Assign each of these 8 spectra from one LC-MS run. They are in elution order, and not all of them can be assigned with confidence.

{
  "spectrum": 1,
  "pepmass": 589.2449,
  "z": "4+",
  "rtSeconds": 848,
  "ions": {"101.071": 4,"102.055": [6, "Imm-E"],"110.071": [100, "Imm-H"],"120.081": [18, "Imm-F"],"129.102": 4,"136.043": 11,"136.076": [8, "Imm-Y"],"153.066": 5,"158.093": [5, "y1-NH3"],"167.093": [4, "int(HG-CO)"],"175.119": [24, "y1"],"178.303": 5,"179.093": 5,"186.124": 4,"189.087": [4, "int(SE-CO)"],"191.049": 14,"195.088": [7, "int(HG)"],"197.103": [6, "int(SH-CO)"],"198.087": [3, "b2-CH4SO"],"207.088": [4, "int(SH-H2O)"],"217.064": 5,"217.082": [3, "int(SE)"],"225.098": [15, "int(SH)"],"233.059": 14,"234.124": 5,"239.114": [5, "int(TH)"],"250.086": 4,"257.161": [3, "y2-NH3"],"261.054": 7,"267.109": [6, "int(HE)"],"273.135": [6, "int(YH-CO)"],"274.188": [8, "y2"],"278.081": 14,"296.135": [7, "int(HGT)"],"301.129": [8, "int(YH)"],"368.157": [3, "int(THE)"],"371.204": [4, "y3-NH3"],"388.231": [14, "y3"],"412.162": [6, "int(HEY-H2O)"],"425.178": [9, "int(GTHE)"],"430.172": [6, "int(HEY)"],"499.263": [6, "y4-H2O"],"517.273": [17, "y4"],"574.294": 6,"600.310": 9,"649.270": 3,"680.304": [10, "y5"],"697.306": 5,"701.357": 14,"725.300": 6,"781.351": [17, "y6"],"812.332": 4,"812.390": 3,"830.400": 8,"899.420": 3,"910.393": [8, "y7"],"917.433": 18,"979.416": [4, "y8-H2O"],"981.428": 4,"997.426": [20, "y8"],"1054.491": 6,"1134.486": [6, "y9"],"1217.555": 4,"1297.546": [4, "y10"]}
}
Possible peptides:
1. M(+15.99)NFSHGTHEYHSETM(+31.99)ENVR (confidence 0.85)
2. another sequence or form (confidence 0.15)
Share of listed intensity explained: 66%
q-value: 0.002
Residues the ladder does not order: M1-E9

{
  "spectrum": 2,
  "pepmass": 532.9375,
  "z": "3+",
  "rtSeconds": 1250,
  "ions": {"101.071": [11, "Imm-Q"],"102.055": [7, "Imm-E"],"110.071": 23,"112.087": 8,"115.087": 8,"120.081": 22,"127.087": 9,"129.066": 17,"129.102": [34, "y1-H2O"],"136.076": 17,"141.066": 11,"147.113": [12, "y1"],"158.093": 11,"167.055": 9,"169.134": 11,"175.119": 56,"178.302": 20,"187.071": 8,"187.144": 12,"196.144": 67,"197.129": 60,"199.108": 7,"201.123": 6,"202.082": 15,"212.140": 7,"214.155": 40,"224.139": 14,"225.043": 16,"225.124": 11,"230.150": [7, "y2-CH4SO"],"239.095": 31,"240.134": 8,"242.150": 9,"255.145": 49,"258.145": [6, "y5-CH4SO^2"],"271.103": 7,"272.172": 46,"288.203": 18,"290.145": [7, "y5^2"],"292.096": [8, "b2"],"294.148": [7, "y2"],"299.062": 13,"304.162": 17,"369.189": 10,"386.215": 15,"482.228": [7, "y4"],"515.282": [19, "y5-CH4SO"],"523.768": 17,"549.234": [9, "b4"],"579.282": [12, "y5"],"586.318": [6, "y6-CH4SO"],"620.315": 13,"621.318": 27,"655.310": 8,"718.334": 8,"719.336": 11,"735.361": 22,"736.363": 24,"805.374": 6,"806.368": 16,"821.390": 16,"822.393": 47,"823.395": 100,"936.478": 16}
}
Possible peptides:
1. M(+31.99)QKEITALAPSTM(+15.99)K (confidence 0.35)
2. another sequence or form (confidence 0.65)

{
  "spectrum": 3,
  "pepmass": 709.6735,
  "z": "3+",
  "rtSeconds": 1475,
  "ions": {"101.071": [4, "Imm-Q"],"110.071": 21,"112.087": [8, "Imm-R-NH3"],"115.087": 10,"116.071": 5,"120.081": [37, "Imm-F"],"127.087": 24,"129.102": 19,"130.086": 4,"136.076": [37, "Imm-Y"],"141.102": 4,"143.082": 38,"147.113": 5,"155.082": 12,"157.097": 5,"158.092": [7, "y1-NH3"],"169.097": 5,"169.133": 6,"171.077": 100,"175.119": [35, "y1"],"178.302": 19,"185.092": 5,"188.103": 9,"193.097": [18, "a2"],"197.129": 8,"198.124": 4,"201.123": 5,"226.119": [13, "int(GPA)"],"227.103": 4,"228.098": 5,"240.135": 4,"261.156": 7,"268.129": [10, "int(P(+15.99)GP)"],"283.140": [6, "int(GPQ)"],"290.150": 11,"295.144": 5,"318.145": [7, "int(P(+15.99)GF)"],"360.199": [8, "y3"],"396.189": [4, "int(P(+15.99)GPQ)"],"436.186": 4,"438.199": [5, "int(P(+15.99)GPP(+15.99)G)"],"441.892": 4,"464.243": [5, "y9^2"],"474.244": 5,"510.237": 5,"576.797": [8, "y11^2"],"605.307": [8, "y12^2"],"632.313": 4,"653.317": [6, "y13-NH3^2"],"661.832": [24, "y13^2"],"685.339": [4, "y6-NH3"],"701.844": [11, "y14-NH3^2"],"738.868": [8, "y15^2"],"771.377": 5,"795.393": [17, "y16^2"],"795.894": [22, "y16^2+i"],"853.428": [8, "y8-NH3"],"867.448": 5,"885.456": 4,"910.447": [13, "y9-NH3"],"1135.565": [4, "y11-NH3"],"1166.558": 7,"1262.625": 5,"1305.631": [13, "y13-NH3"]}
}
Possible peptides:
1. GYP(+15.99)GFP(+15.99)GPP(+15.99)GPQGPAGERGQR (confidence 0.35)
2. another sequence or form (confidence 0.65)

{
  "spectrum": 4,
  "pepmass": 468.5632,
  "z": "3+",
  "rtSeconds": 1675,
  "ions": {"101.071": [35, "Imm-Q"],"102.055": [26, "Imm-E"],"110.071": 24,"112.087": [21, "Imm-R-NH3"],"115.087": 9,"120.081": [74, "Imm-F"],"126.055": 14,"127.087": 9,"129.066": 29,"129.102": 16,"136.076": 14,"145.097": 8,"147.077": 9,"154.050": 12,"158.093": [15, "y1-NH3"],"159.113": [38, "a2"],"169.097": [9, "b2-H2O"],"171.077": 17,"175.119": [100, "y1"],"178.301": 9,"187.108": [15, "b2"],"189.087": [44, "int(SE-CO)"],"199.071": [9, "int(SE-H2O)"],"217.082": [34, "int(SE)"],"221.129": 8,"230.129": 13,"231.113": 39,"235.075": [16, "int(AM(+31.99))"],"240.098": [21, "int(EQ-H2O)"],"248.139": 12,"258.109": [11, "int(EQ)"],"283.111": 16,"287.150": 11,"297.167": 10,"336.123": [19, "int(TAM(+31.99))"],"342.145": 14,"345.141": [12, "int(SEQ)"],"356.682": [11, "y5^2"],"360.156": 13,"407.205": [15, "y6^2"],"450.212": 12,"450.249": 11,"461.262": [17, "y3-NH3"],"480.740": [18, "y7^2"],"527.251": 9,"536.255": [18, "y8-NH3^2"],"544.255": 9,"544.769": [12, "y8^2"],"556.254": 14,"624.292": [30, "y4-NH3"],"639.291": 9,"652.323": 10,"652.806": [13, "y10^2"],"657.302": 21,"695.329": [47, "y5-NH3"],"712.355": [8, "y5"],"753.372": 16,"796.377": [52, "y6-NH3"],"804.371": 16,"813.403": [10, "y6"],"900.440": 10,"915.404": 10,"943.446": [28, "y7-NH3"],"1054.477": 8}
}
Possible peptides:
1. VSEQFTAM(+31.99)FRR (confidence 0.85)
2. another sequence or form (confidence 0.15)
Share of listed intensity explained: 63%
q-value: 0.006
Residues the ladder does not order: A7-R10

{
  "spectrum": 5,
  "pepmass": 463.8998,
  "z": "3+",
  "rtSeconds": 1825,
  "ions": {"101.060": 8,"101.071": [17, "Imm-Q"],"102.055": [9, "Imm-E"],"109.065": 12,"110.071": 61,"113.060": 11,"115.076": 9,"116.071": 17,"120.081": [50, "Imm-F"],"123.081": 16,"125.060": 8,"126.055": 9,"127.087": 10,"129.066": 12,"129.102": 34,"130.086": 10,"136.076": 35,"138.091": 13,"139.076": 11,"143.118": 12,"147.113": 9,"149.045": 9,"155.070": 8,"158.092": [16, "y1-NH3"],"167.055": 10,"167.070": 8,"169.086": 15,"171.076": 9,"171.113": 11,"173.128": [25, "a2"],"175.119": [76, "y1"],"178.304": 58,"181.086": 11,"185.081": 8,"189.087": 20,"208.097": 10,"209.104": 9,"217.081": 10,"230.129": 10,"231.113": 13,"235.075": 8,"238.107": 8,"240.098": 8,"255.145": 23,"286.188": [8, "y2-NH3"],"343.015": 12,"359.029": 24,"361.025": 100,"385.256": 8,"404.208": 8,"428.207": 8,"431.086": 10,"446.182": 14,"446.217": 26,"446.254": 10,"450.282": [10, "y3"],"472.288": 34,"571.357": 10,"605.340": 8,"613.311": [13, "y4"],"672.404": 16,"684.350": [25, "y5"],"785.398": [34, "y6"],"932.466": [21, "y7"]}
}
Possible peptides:
1. ISEQFTAM(+31.99)FKR (confidence 0.90)
Share of listed intensity explained: 26%
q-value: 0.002
Residues the ladder does not order: I1-Q4, F9-K10

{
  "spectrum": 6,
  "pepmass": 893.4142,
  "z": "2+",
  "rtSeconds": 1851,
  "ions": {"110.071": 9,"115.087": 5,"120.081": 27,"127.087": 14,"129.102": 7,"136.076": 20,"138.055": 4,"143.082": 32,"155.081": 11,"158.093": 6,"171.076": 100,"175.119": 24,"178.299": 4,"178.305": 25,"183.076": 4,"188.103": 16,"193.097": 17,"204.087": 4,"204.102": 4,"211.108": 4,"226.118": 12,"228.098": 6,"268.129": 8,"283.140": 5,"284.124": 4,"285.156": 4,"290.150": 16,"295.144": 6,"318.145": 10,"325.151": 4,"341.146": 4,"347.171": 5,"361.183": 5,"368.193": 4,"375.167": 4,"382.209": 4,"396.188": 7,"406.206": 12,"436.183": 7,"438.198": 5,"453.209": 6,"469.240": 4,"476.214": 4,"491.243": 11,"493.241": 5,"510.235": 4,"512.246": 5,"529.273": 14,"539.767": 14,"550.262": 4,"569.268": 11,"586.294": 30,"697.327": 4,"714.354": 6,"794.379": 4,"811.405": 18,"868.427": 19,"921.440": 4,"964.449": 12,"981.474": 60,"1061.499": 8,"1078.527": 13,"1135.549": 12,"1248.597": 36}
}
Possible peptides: no peptide assigned

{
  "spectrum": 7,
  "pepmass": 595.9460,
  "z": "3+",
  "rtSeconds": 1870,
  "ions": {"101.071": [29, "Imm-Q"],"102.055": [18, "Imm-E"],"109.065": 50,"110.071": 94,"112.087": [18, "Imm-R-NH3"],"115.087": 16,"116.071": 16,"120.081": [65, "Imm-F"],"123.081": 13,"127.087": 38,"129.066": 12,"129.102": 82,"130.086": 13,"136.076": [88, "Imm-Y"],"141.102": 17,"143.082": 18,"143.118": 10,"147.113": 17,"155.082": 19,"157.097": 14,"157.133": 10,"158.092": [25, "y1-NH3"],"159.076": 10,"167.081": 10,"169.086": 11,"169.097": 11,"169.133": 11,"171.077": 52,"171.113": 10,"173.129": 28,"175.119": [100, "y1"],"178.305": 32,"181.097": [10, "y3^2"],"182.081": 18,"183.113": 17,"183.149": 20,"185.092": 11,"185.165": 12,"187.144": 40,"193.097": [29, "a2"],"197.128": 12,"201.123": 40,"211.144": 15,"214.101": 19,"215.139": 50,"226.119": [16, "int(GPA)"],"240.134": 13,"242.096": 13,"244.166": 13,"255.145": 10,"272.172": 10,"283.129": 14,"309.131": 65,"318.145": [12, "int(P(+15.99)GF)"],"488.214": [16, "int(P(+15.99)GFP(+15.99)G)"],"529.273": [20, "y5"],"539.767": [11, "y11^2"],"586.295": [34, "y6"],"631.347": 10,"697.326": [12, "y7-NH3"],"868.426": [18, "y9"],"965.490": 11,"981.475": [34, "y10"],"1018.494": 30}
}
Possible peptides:
1. GYP(+15.99)GFP(+15.99)GPP(+15.99)GPQGPAGER (confidence 0.40)
2. another sequence or form (confidence 0.60)

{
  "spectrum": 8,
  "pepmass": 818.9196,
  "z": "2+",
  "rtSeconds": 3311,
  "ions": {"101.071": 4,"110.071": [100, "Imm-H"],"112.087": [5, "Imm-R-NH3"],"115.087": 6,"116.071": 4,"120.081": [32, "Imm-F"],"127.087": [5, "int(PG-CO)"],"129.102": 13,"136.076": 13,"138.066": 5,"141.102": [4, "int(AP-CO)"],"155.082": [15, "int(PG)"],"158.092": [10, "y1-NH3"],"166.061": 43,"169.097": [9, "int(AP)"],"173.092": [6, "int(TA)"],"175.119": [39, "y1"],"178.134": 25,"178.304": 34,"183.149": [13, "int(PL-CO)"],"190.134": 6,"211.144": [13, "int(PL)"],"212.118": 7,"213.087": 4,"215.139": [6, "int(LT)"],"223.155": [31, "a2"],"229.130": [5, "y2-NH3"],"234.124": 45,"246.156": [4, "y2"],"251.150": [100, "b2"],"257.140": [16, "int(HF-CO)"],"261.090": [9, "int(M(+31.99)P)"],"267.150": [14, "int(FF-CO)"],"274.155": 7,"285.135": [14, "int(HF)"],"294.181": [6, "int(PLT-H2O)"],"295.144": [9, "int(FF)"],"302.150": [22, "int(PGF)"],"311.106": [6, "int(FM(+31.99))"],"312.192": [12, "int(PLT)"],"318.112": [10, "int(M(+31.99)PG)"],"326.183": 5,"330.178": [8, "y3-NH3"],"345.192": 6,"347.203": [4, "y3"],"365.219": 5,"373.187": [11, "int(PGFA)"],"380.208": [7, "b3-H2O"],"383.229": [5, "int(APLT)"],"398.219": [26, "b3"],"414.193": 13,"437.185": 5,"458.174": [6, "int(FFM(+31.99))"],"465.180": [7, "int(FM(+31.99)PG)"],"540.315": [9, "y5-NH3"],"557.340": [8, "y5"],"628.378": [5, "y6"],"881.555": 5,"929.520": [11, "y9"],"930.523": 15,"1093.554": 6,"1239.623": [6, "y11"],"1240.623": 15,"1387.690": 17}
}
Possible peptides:
1. LHFFM(+31.99)PGFAPLTAR (confidence 0.90)
Share of listed intensity explained: 67%
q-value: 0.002
Residues the ladder does not order: L1-H2, F4-M5, P6-F8, P10-L11

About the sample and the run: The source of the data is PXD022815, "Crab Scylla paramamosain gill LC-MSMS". The sample analysed here came from Scylla paramamosain. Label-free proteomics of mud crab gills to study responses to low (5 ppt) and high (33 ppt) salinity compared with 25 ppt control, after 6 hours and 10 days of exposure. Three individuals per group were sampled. Gill proteins extracted with 8 M urea and sonication, cleaned up, separated by SDS-PAGE in five fractions, in-gel trypsin digestion, fractions pooled; C18 nanoLC with 194 min gradient on Orbitrap Fusion Lumos, DDA HCD; MaxQuant LFQ. The sample was digested using trypsin. Spectra from Orbitrap Fusion Lumos, fragmentation method HCD.